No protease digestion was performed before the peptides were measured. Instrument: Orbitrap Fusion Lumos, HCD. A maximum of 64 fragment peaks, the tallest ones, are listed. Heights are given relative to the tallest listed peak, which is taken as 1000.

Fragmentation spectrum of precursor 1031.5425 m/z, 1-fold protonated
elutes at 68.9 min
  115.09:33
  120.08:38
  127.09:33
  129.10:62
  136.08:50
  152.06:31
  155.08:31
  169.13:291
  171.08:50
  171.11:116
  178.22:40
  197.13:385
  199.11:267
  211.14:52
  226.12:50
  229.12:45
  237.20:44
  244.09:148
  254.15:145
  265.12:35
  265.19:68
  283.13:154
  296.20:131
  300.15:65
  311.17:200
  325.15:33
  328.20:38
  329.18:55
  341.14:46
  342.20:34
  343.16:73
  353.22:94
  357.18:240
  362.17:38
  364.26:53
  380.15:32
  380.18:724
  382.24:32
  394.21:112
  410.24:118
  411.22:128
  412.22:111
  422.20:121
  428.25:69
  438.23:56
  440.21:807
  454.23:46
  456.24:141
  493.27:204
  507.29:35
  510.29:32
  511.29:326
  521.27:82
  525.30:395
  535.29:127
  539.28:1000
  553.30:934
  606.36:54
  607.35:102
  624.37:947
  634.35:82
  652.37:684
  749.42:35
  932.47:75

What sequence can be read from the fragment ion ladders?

The neutral mass calculated from the precursor m/z 1031.5425 and charge 1+ is 1030.535 Da.

We read the y series from the C-terminus, starting from water plus a proton (19.018):
y2 283.13: +264.11 = perhaps T + Y (order unknown)
y3 380.18: +97.05 = P
y4 493.27: +113.09 = L/I
y? 932.47: +439.20 = a gap (residues unknown)
The gap from the last y ion to the whole peptide (MH+) is 99.07, which corresponds to V

Reading the b ions from the N-terminus, with a proton (1.007) as the start:
b2 197.13: +196.12 = perhaps P + V (order unknown)
b3 296.20: +99.07 = V
b4 353.22: +57.02 = G
b5 410.24: +57.02 = G
b6 539.28: +129.04 = E
b7 652.37: +113.09 = L/I
b8 749.42: +97.05 = P
Last b -> MH+ - H2O (whole peptide): 264.11 = perhaps T + Y (order unknown)

Given the precursor mass, the b ion at 197.13 and the y ion at 932.47 break bonds that are 97.05 apart: P

Together the steps give VPVGGELP<264.11>, with each open stretch written as its mass. Any L could be I.

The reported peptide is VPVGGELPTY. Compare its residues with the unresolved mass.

264.11: TY, 264.111 by calculation
Its calculated mass is 1030.534 Da, and the precursor gives 1030.535.

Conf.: 99%
Identified fragments: y2 at 283.13; y3 at 380.18; y4 at 493.27; y9 at 932.47; b2 at 197.13; b3 at 296.20; b4 at 353.22; b5 at 410.24; b6 at 539.28; b7 at 652.37; b8 at 749.42; y2-H2O at 265.12; y3-H2O at 362.17; b6-H2O at 521.27; b7-H2O at 634.35; a2 at 169.13; a5 at 382.24; a6 at 511.29; a7 at 624.37; int(GGE) at 244.09; int(PVG) at 254.15; int(GEL) at 300.15; int(PVGG) at 311.17; int(VGGE) at 343.16; int(GGEL) at 357.18; int(PVGGE) at 440.21; int(PVGGEL) at 553.30; imm Y at 136.08